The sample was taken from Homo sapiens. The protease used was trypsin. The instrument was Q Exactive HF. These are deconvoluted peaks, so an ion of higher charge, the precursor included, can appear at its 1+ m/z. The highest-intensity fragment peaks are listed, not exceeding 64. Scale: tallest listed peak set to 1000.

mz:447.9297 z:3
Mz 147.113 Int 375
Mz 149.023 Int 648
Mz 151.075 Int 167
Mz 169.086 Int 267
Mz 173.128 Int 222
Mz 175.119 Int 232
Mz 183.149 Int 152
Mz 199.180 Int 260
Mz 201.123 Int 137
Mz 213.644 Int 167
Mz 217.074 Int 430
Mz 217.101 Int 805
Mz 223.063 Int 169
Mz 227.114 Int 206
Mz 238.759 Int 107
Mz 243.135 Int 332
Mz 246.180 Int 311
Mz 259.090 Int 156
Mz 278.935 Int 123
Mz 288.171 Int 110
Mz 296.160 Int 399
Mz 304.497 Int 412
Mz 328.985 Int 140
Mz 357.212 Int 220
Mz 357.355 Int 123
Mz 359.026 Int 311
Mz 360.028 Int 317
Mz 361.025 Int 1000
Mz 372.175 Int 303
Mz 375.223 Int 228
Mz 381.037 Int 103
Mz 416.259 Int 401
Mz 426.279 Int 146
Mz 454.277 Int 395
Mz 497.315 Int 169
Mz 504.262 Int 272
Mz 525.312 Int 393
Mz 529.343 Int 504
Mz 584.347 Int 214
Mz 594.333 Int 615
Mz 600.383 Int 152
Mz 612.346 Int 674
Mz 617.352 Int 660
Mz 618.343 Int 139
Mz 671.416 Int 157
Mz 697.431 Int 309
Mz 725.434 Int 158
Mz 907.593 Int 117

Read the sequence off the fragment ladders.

The 3+ precursor ion, m/z 447.9297, has neutral mass 1340.767 Da.

Take water plus a proton (19.018) as the start and read the y series from the C-terminus:
y1 147.113: +128.095 = K
y2 246.180: +99.067 = V
y3 375.223: +129.043 = E
y4 504.262: +129.039 = E
y5 617.352: +113.090 = L/I
From: last y ion; to: whole peptide (MH+); difference: 724.42 = a gap of unknown composition

b ladder, starting at 1.007 for a proton, read from the N-terminus:
b(n) 454.277: +453.270 = a gap of unknown composition
b(n) 525.312: +71.035 = A
b(n) 612.346: +87.034 = S
b(n) 725.434: +113.088 = L/I

What the steps support is <453.270>ASLLEEVK; they leave the rest open. Any L could be I.

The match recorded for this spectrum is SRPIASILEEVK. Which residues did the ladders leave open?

SRPI weighs 453.270, for the gap of 453.270.
Calculated mass 1340.766 Da; observed 1340.767 Da.

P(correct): 0.99
Fragment matches:
147.113	y1 +K
246.180	y2 +V
375.223	y3 +E
504.262	y4 +E
617.352	y5 +L
454.277	b4
525.312	b5 +A
612.346	b6 +S
725.434	b7 +I
357.212	y3-18
227.114	b2-17
594.333	b6-18
426.279	a4
584.347	a6
697.431	a7
372.175	int LEE